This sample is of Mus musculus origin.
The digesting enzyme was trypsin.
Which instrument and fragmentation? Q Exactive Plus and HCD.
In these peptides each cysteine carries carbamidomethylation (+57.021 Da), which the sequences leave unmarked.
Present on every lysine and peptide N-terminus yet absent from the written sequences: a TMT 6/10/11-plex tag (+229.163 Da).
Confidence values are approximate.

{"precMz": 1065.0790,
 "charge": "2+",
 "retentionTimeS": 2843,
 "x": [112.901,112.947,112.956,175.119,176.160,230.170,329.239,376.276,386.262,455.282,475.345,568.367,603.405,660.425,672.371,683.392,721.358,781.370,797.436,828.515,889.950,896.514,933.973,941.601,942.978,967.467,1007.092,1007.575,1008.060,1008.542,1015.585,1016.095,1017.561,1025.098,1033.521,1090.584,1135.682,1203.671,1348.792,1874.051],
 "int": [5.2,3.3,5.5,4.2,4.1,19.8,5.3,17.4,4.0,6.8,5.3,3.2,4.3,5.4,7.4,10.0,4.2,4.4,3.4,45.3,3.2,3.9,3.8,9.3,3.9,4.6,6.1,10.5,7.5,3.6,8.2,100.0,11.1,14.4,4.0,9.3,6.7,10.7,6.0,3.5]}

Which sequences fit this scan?
#1 VGS[Phospho]LDNVGHLPAGGAVK [0.99]

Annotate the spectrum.
- intact tag, 230.170
- b1, 329.239
- y1, 376.276
- b2, 386.262
- b3-H3PO4, 455.282
- y2, 475.345
- b4-H3PO4, 568.367
- y4, 603.405
- y5, 660.425
- b5-H3PO4, 683.392
- b5, 781.370
- b6-H3PO4, 797.436
- y7, 828.515
- y8, 941.601
- prec-H3PO4^2, 1016.095
- b9-H3PO4, 1090.584
- y10, 1135.682
- b10-H3PO4, 1203.671
- y12, 1348.792